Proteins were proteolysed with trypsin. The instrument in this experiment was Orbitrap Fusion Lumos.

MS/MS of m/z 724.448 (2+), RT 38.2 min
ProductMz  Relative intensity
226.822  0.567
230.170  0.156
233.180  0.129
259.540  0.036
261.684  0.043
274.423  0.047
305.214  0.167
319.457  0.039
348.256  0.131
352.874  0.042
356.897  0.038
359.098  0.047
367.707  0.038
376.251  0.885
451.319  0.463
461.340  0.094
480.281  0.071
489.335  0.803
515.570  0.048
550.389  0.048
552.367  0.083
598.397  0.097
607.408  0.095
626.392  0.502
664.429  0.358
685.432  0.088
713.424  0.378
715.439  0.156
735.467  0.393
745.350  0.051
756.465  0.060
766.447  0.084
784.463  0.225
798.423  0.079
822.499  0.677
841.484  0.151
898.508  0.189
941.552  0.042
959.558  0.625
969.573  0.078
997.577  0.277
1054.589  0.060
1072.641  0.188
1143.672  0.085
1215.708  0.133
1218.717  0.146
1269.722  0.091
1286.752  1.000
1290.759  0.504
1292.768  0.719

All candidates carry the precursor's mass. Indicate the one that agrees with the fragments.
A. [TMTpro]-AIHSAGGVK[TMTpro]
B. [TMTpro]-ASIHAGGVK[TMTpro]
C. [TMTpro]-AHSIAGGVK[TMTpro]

A, that is, [TMTpro]-AIHSAGGVK[TMTpro].

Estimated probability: 99%
Marked peaks: 451.319 = y_1; 550.389 = y_2; 607.408 = y_3; 664.429 = y_4; 735.467 = y_5; 822.499 = y_6; 959.558 = y_7; 480.281 = y_7^2; 1072.641 = y_8; 376.251 = b_1; 489.335 = b_2; 626.392 = b_3; 713.424 = b_4; 784.463 = b_5; 841.484 = b_6; 898.508 = b_7; 997.577 = b_8; 941.552 = y_7-18; 766.447 = b_5-18; 348.256 = a_1; 461.340 = a_2; 598.397 = a_3; 685.432 = a_4; 756.465 = a_5; 969.573 = a_8; 715.439 = precursor-18^2; 305.214 = tag ion